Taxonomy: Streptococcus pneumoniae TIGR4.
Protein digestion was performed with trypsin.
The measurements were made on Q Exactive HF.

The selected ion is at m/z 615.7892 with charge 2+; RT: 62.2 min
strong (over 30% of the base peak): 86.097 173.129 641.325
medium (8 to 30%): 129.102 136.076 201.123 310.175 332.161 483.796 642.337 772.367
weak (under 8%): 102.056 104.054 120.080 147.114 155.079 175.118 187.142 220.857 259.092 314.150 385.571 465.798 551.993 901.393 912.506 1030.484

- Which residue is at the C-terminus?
  Residue: lysine (K).

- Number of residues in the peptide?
  10 amino acid residues.

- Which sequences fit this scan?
  1) SLEEMPSFYK	almost certain

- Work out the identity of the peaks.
  imm(L/I) 86.097
imm(E) 102.056
imm(M) 104.054
imm(F) 120.080
y1-H2O 129.102
imm(Y) 136.076
y1 147.114
a2 173.129
b2 201.123
int. EE 259.092
y2 310.175
int. PSF-H2O 314.150
int. PSF 332.161
y5 641.325
y6 772.367

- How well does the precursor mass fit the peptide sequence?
  Theoretical m/z 615.7892; mass error 0.0 ppm.

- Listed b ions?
  b2.

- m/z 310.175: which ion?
  m/z: 310.175 | Ion: y2 | Description: the last 2 residues (YK), charge 1+

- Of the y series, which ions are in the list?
  y1, y2, y5 and y6.